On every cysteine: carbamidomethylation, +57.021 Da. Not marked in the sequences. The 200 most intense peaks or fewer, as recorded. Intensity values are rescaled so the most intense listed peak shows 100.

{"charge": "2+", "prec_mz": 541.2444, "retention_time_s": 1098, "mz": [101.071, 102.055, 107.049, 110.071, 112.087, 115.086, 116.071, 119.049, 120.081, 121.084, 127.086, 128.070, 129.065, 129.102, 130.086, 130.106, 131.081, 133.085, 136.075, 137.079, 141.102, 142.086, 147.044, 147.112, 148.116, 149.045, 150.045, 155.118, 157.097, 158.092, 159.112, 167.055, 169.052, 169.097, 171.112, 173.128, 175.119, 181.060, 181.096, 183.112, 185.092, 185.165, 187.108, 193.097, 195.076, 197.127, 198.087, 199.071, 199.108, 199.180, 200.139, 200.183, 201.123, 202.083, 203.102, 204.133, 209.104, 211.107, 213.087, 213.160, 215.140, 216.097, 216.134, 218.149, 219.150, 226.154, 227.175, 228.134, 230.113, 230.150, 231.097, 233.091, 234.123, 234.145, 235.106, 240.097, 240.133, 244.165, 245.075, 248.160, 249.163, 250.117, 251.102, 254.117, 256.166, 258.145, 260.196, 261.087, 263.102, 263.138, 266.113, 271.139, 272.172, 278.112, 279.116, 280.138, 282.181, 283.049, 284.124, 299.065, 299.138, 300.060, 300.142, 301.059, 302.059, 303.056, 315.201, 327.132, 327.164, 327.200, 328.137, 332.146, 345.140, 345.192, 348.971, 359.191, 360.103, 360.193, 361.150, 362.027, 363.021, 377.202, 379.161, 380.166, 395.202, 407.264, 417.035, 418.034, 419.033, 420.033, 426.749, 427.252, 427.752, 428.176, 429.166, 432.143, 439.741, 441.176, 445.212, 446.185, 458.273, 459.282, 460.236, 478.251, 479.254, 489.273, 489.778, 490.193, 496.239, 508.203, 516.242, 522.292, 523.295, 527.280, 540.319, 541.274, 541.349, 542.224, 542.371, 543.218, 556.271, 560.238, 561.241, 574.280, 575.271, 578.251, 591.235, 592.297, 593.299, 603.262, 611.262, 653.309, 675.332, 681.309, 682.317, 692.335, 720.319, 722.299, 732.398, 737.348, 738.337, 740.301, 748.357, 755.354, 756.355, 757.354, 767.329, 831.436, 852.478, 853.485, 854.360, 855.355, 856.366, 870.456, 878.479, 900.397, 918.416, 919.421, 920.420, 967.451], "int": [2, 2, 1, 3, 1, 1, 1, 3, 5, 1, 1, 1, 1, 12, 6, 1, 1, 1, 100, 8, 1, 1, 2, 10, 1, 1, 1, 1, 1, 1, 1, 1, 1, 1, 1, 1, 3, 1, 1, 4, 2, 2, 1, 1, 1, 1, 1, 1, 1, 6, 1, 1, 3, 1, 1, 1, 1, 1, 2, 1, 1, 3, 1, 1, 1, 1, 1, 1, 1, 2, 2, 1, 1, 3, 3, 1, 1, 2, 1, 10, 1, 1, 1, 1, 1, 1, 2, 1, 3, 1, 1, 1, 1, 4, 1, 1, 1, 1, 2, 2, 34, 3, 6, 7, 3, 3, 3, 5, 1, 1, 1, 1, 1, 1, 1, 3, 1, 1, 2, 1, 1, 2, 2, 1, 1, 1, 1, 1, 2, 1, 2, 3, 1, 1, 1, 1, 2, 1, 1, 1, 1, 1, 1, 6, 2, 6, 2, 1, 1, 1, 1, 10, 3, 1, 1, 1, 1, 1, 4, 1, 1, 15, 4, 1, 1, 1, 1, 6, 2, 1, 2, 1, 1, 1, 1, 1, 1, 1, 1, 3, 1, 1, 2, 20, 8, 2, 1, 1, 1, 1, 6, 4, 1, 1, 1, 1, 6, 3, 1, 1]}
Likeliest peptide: YYYNTETK, 99%
Molecular formula: C50H68N10O17; Theoretical neutral mass: 1080.4764 Da; Bonds covered: 7 of 7; Neutral mass: 1080.474 Da
Fragment annotation: 102.06 imm E, 129.10 y1-18, 130.09 y1-17, 130.11 y1-18 M+1, 136.08 imm Y, 137.08 imm Y M+1, 147.11 y1, 148.12 y1 M+1, 198.09 internal-NT-18, 203.10 internal-TE-28, 213.09 internal-TE-18, 216.10 internal-NT, 230.15 y2-18, 231.10 internal-TE, 248.16 y2, 249.16 y2 M+1, 250.12 internal-YN-28, 278.11 internal-YN, 279.12 internal-YN M+1, 299.14 a2, 300.14 a2 M+1, 327.13 b2, 328.14 b2 M+1, 332.15 internal-TET, 345.14 internal-NTE, 359.19 y3-18, 360.19 y3-18 M+1, 361.15 internal-YNT-18, 377.20 y3, 379.16 internal-YNT, 380.17 internal-YNT M+1, 441.18 internal-YYN, 446.19 internal-NTET, 460.24 y4-18, 478.25 y4, 479.25 y4 M+1, 490.19 b3, 508.20 internal-YNTE, 542.22 internal-YYNT, 574.28 y5-18, 575.27 y5-17, 592.30 y5, 593.30 y5 M+1, 737.35 y6-18, 755.35 y6, 756.36 y6 M+1, 757.35 y6 M+2, 900.40 y7-18, 918.42 y7, 919.42 y7 M+1, 920.42 y7 M+2

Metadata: The sample was obtained from Homo sapiens. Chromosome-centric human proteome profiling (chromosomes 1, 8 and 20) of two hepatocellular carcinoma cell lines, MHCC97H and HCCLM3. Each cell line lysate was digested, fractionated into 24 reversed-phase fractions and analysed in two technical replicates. Experimental condition: run type: fraction series; strain: MHCC97H; material: cells; health: hepatocellular carcinoma; method: Q Exactive, data-dependent LC-MS/MS. Method used for fragmentation: HCD.